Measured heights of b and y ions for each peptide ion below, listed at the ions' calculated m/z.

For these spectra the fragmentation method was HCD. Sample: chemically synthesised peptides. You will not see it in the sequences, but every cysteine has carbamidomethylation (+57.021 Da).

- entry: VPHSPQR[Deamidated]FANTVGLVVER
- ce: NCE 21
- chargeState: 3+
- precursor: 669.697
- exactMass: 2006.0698
"m/z","相対強度","帰属"
"175.119","10","y1+"
"304.162","20","y2+"
"403.230","90","y3+"
"475.746","20","b8++"
"493.785","60","y9++"
"502.298","150","y4+"
"511.264","170","b9++"
"529.304","20","y10++"
"568.286","110","b10++"
"602.838","60","y11++"
"615.382","90","y5+"
"618.810","350","b11++"
"646.331","90","b6+"
"668.344","290","b12++"
"672.404","1000","y6+"
"696.855","90","b13++"
"753.397","100","b14++"
"771.472","270","y7+"
"802.931","50","b15++"
"803.416","70","b7+"
"872.520","120","y8+"
"986.563","180","y9+"
"1021.521","40","b9+"
"1057.600","40","y10+"
"1135.564","20","b10+"
END

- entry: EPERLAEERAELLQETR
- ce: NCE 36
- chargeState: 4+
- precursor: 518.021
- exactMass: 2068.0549
"m/z","相対強度","帰属"
"175.119","300","y1+"
"276.167","780","y2+"
"405.209","600","y3+"
"533.268","1000","y4+"
"558.312","50","y9++"
"571.980","120","y14+++"
"591.299","70","b10++"
"614.994","60","y15+++"
"622.833","190","y10++"
"625.330","20","b5+"
"646.352","160","y5+"
"655.820","170","b11++"
"687.355","530","y11++"
"696.367","20","b6+"
"712.362","80","b12++"
"722.873","160","y12++"
"759.436","50","y6+"
"768.904","120","b13++"
"779.415","50","y13++"
"959.516","30","y8+"
END

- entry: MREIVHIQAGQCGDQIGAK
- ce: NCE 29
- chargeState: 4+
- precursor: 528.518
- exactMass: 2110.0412
"m/z","相対強度","帰属"
"147.113","130","y1+"
"218.150","60","y2+"
"258.661","10","y5++"
"275.171","390","y3+"
"316.174","10","y6++"
"336.520","20","b8+++"
"360.199","20","b9+++"
"379.206","10","b10+++"
"383.705","150","b6++"
"388.255","250","y4+"
"421.892","60","b11+++"
"424.700","150","y8++"
"440.247","100","b7++"
"475.236","30","b12+++"
"504.276","440","b8++"
"516.314","200","y5+"
"539.795","520","b9++"
"568.306","750","b10++"
"629.344","80","b5+"
"631.341","310","y6+"
"632.335","1000","b11++"
"688.362","710","y7+"
"712.350","80","b12++"
"740.861","50","b13++"
"741.860","20","y14++"
"766.403","120","b6+"
"798.375","90","b14++"
"848.393","280","y8+"
"862.404","90","b15++"
"879.487","120","b7+"
"1007.545","20","b8+"
END

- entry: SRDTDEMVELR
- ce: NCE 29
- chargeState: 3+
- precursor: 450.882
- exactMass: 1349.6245
"m/z","相対強度","帰属"
"175.119","150","y1+"
"244.140","30","b2+"
"258.661","90","y4++"
"288.125","30","b5++"
"288.203","470","y2+"
"324.181","30","y5++"
"352.646","20","b6++"
"359.167","20","b3+"
"417.246","790","y3+"
"460.215","70","b4+"
"516.314","1000","y4+"
"575.242","550","b5+"
"647.354","300","y5+"
"704.285","1000","b6+"
"776.397","50","y6+"
"835.325","390","b7+"
"934.393","10","b8+"
END

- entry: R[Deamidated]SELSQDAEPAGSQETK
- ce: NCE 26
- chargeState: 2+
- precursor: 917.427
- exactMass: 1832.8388
"m/z","相対強度","帰属"
"147.113","20","y1+"
"245.124","40","b2+"
"248.160","50","y2+"
"374.167","90","b3+"
"377.203","40","y3+"
"487.251","80","b4+"
"505.262","40","y4+"
"574.283","30","b5+"
"592.294","40","y5+"
"649.315","120","y6+"
"674.305","20","y13++"
"702.342","20","b6+"
"720.352","30","y7+"
"730.847","30","y14++"
"795.368","30","y15++"
"817.405","1000","y8+"
"838.884","40","y16++"
"888.406","20","b8+"
"946.448","180","y9+"
"1017.485","230","y10+"
"1132.512","180","y11+"
"1185.538","10","b11+"
"1242.560","10","b12+"
"1260.570","90","y12+"
"1329.592","20","b13+"
"1347.602","200","y13+"
"1460.686","40","y14+"
"1589.729","20","y15+"
END

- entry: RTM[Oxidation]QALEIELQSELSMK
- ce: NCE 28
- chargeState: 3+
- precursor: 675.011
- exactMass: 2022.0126
"m/z","相対強度","帰属"
"147.113","60","y1+"
"267.129","50","b4++"
"278.153","100","y2+"
"302.647","220","b5++"
"359.189","120","b6++"
"365.185","220","y3+"
"423.711","230","b7++"
"468.247","50","y8++"
"478.269","60","y4+"
"480.253","140","b8++"
"533.250","60","b4+"
"544.774","150","b9++"
"589.310","30","y10++"
"604.287","320","b5+"
"607.312","60","y5+"
"694.344","520","y6+"
"717.371","270","b6+"
"822.403","500","y7+"
"846.414","1000","b7+"
"935.487","460","y8+"
"959.498","320","b8+"
"1064.529","330","y9+"
"1088.541","430","b9+"
"1177.613","60","y10+"
"1201.625","60","b10+"
END

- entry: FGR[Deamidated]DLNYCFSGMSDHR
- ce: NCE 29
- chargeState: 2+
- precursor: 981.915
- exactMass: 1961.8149
"m/z","相対強度","帰属"
"175.119","100","y1+"
"205.097","50","b2+"
"312.178","1000","y2+"
"362.182","90","b3+"
"477.209","110","b4+"
"514.237","90","y4+"
"645.277","70","y5+"
"702.299","240","y6+"
"789.331","440","y7+"
"801.327","230","y13++"
"936.399","390","y8+"
"1096.430","800","y9+"
"1259.493","490","y10+"
"1373.536","540","y11+"
"1486.620","90","y12+"
"1601.647","220","y13+"
END

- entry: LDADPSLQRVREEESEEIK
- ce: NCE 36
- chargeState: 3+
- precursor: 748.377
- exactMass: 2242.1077
"m/z","相対強度","帰属"
"147.113","710","y1+"
"229.118","390","b2+"
"260.197","530","y2+"
"300.155","60","b3+"
"389.239","20","y3+"
"415.182","140","b4+"
"548.293","30","b10++"
"605.314","30","y5+"
"712.351","100","b7+"
"734.357","20","y6+"
"755.386","30","b13++"
"819.908","80","b14++"
"863.399","60","y7+"
"866.447","30","y14++"
"914.974","890","y15++"
"927.945","320","b16++"
"972.487","30","y16++"
"992.466","1000","b17++"
"1008.006","70","y17++"
"1049.008","100","b18++"
"1065.519","130","y18++"
END

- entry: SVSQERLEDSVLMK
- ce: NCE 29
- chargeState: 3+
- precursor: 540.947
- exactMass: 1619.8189
"m/z","相対強度","帰属"
"147.113","50","y1+"
"187.108","150","b2+"
"278.153","60","y2+"
"391.237","10","y3+"
"522.751","10","b9++"
"545.800","10","y9++"
"577.338","30","y5+"
"610.321","50","y10++"
"674.350","60","y11++"
"692.365","10","y6+"
"717.867","1000","y12++"
"767.401","20","y13++"
"1044.496","40","b9+"
END

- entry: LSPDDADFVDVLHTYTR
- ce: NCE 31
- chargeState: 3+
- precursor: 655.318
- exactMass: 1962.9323
"m/z","相対強度","帰属"
"175.119","222","y1+"
"201.123","422","b2+"
"276.167","44","y2+"
"339.172","289","y5++"
"395.714","67","y6++"
"439.230","156","y3+"
"445.248","222","y7++"
"502.762","178","y8++"
"540.278","578","y4+"
"552.296","200","y9++"
"625.830","333","y10++"
"677.337","1000","y5+"
"683.344","333","y11++"
"718.862","400","y12++"
"776.376","667","y13++"
"790.421","578","y6+"
"833.889","800","y14++"
"882.415","689","y15++"
"889.489","289","y7+"
"925.931","67","y16++"
"1004.516","756","y8+"
"1103.584","422","y9+"
"1250.653","244","y10+"
"1365.680","44","y11+"
END